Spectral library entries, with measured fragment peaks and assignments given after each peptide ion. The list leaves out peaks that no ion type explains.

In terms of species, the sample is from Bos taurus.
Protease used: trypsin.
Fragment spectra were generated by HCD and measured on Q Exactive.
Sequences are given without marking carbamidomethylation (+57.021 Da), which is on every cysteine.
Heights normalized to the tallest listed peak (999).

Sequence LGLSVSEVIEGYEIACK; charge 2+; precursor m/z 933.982
147.113 400 y1+
378.182 294 y3+
840.401 468 y7+
877.446 208 y16++
925.481 291 precursor-NH3++
969.427 423 y8+
1082.515 592 y9+
1181.578 327 y10+
1310.616 259 y11+
1397.682 999 y12+
Posterior probability: 0.99